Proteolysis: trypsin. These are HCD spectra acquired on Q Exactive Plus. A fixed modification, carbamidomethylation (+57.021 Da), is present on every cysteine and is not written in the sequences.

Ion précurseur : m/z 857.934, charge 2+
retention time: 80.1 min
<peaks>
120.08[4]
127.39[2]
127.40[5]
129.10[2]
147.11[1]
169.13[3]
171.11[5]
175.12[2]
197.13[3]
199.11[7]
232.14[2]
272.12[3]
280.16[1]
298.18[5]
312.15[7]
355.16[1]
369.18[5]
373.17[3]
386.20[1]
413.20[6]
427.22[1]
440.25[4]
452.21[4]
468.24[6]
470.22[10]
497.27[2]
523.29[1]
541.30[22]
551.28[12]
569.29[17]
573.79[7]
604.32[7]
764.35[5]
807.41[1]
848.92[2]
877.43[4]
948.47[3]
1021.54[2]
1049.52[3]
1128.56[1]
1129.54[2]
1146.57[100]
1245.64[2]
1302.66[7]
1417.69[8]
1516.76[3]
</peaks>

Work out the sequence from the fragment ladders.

The neutral mass calculated from the precursor m/z 857.934 and charge 2+ is 1713.853 Da.

y series, C-terminal residue first, counted from water plus a proton (19.018):
y1 175.12: +156.10 = R
y2 232.14: +57.02 = G
y ion 604.32: +372.18 = a stretch that the mass alone does not identify
y ion 764.35: +160.03 = C(+57.02)
y ion 877.43: +113.08 = L/I
y ion 948.47: +71.04 = A
y ion 1049.52: +101.05 = T
y ion 1146.57: +97.05 = P
y ion 1245.64: +99.07 = V
y ion 1302.66: +57.02 = G
y ion 1417.69: +115.03 = D
y ion 1516.76: +99.07 = V
Remainder from the last y ion to MH+: 198.10 = possibly P + T

Beginning at a proton (1.007), read the b ions from the N-terminus:
b2 199.11: +198.10 = possibly P + T
b3 298.18: +99.07 = V
b4 413.20: +115.02 = D
b5 470.22: +57.02 = G
b6 569.29: +99.07 = V

Together the steps give [gap 198.10]VDGVPTALC[gap 372.18]GR, with each open stretch written as its mass. I and L are not distinguished.

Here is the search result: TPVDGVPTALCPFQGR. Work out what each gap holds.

TP weighs 198.100, for the gap of 198.10.
PFQ weighs 372.180, for the gap of 372.18.
Whole peptide: calculated 1713.851 Da, measured 1713.853.

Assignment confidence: very high
Matched peaks: 175.12 is y1, 232.14 is y2, 604.32 is y5, 764.35 is y6, 877.43 is y7, 948.47 is y8, 1049.52 is y9, 1146.57 is y10, 573.79 is y10++, 1245.64 is y11, 1302.66 is y12, 1417.69 is y13, 1516.76 is y14, 807.41 is y15++, 199.11 is b2, 298.18 is b3, 413.20 is b4, 470.22 is b5, 569.29 is b6, 1128.56 is y10-H2O, 1129.54 is y10-NH3, 280.16 is b3-H2O, 452.21 is b5-H2O, 551.28 is b6-H2O, 171.11 is a2, 541.30 is a6, 848.92 is precursor-H2O++, 169.13 is int. PV-CO, 197.13 is int. PV, 272.12 is int. VDG, 312.15 is int. PVD, 369.18 is int. PVDG, 468.24 is int. PVDGV, 120.08 is imm F